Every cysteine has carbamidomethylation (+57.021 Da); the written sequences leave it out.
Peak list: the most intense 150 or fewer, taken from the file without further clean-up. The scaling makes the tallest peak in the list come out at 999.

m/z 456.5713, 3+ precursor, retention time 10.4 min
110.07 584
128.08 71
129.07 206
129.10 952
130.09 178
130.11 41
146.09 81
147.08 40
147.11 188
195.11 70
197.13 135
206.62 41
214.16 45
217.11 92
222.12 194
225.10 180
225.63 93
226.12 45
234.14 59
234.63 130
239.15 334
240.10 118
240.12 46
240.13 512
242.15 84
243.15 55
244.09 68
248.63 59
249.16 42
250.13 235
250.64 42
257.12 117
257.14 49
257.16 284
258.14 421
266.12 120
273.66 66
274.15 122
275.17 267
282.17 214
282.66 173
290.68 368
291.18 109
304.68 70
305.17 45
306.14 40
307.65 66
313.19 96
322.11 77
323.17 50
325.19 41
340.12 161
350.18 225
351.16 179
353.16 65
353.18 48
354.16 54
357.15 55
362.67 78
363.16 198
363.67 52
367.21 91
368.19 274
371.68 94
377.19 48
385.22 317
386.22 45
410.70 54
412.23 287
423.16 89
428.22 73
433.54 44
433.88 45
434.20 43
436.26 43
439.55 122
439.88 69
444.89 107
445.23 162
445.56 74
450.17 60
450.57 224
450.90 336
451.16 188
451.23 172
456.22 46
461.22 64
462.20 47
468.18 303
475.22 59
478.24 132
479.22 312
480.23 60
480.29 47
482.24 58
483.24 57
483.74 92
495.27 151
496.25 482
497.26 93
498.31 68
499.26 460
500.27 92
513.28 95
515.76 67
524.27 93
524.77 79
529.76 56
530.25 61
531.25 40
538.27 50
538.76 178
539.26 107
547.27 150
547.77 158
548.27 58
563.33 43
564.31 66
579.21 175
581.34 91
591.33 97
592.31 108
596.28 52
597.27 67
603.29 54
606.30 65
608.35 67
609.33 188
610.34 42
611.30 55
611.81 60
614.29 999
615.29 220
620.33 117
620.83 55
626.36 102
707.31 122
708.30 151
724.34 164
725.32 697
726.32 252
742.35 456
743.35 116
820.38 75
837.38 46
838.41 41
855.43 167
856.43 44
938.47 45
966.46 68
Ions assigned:
147.11: y1
275.17: y2
412.23: y3
206.62: y3^2
499.26: y4
250.13: y4^2
614.29: y5
307.65: y5^2
742.35: y6
371.68: y6^2
855.43: y7
428.22: y7^2
620.33: y10^2
257.16: b2
385.22: b3
513.28: b4
257.14: b4^2
626.36: b5
547.27: b9^2
611.30: b10^2
129.10: y1-H2O
130.09: y1-NH3
258.14: y2-NH3
482.24: y4-NH3
596.28: y5-H2O
597.27: y5-NH3
724.34: y6-H2O
725.32: y6-NH3
362.67: y6-H2O^2
363.16: y6-NH3^2
838.41: y7-NH3
966.46: y8-NH3
483.74: y8-NH3^2
547.77: y9-NH3^2
611.81: y10-NH3^2
239.15: b2-H2O
240.13: b2-NH3
367.21: b3-H2O
368.19: b3-NH3
495.27: b4-H2O
496.25: b4-NH3
248.63: b4-NH3^2
608.35: b5-H2O
609.33: b5-NH3
304.68: b5-H2O^2
305.17: b5-NH3^2
938.47: b8-H2O
538.27: b9-H2O^2
538.76: b9-NH3^2
450.57: precursor-H2O^3
450.90: precursor-NH3^3
214.16: int QL-CO
225.10: int SH
242.15: int QL
244.09: int QD
257.12: int QQ
266.12: int HQ
322.11: int DSH-H2O
340.12: int DSH
353.16: int SHQ
468.18: int QDSH
498.31: int KQQL
110.07: imm H
130.11: y1-H2O 13C
250.64: y4^2 13C
363.67: y6-NH3^2 13C
386.22: b3 13C
451.23: precursor-NH3^3 13C
497.26: b4-NH3 13C
500.27: y4 13C
548.27: y9-NH3^2 13C
610.34: b5-NH3 13C
615.29: y5 13C
620.83: y10^2 13C
726.32: y6-NH3 13C
743.35: y6 13C
856.43: y7 13C
Ranking:
1. QKQQLQDSHQK (99%)
PTMs: none
Monoisotopic mass: 1366.6953 Da
Precursor error: -2.4 ppm
Matched intensity: 67%
Backbone bonds with an ion: 10 of 10
Source protein: Glycinin G4 (GY4, P02858)
Specificity: one end was not made by the enzyme
Residues the ladder does not order: none

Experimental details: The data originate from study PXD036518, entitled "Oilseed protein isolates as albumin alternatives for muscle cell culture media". The sample: organism: Glycine max; material: soybean protein isolate; extract: alkaline extraction, acid precipitation, soluble at pH 7.2, ultrafiltration 3 kDa. Digestion was done with trypsin. Fragmentation: HCD; instrument: Orbitrap Exploris 480.